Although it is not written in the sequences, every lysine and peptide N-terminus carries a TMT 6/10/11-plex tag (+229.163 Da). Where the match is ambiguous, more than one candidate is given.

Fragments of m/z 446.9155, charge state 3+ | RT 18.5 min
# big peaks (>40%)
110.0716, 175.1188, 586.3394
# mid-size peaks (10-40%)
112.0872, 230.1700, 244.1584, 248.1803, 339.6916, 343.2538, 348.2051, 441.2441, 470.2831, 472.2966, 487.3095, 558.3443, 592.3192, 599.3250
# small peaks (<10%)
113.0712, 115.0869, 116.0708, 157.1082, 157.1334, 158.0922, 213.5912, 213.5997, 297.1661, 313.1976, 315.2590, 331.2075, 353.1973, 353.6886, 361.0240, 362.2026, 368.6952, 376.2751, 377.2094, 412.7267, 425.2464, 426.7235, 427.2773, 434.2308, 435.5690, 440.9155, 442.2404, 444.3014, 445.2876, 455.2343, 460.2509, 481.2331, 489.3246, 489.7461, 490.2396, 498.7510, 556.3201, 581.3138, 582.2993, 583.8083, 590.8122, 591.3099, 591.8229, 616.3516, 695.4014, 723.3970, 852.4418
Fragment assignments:
| m/z | ion |
|---|---|
| 110.0716 | immonium H |
| 112.0872 | immonium R-NH3 |
| 157.1082 | y1-H2O |
| 158.0922 | y1-NH3 |
| 175.1188 | y1 |
| 230.1700 | whole tag |
| 244.1584 | y4(2+) |
| 313.1976 | internal GVR |
| 315.2590 | a1 |
| 343.2538 | b1 |
| 353.1973 | b4-H2O(2+) |
| 353.6886 | b4-NH3(2+) |
| 362.2026 | b4(2+) |
| 368.6952 | y6-NH3(2+) |
| 377.2094 | y6(2+) |
| 426.7235 | b5(2+) |
| 434.2308 | y7(2+) |
| 440.9155 | p-H2O(3+) |
| 441.2441 | p-NH3(3+) |
| 442.2404 | internal EGVR |
| 444.3014 | a2 |
| 455.2343 | b6(2+) |
| 470.2831 | y4-NH3 |
| 472.2966 | b2 |
| 487.3095 | y4 |
| 489.7461 | y8-H2O(2+) |
| 490.2396 | y8-NH3(2+) |
| 498.7510 | y8(2+) |
| 558.3443 | a3 |
| 586.3394 | b3 |
| 599.3250 | y5-NH3 |
| 616.3516 | y5 |
| 695.4014 | a4 |
| 723.3970 | b4 |
| 852.4418 | b5 |
Peptide call: IENHEGVRR (0.99)
Molecular formula: C53[13C]4H96N19[15N]O17; Monoisotopic mass: 1337.7367 Da; Intensity explained: 74%; Bond coverage: 7 of 8; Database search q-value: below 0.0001; Source protein: Pyruvate kinase (PKM, A0A3Q2I196); Precursor neutral mass: 1337.725 Da; Order taken from the database: V7-R8

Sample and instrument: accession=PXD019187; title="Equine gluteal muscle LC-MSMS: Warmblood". The sample comes from Equus caballus. Sample conditions: strain: Warmblood; material: gluteus medius muscle; mixed groups: myofibrillar myopathy and control horses in one TMT10 set; extract: RIPA buffer protein extract, tryptic peptides. Digested with trypsin. MS instrument: Q Exactive HF.